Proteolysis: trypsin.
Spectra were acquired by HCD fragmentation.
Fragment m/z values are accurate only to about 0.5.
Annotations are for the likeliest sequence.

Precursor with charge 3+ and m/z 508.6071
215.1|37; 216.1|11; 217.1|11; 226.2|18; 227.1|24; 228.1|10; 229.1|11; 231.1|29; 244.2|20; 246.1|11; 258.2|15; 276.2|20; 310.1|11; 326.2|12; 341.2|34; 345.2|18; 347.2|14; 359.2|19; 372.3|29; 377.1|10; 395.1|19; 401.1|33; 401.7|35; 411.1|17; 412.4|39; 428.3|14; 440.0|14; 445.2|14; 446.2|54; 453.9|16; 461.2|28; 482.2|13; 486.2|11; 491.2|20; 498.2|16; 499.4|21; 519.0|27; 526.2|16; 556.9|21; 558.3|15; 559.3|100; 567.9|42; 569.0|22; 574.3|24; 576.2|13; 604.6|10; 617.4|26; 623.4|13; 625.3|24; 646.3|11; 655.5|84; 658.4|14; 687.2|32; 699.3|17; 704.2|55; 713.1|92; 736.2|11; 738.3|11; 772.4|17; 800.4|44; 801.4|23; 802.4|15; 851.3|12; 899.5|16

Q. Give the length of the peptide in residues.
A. Peptide length = 14 residues.

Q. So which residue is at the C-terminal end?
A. Lysine, symbol K.

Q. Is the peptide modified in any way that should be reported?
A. No modification to report.

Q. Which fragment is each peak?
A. 215.1 [b2], 231.1 [y4^2], 276.2 [y2], 347.2 [y3], 401.1 [y7^2], 461.2 [y4], 519.0 [y9^2], 574.3 [y5], 576.2 [y10^2], 625.3 [b6 or b12^2], 655.5 [y12^2], 687.2 [y6], 713.1 [y13^2], 800.4 [y7], 801.4 [y7 isotope], 899.5 [y8]

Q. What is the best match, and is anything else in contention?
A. VDTGDHVIIINAEK, 99%

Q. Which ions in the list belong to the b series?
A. b2.

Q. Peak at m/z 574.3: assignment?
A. The peak at m/z 574.3 belongs to y5, i.e. the last 5 residues (INAEK), charge 1+.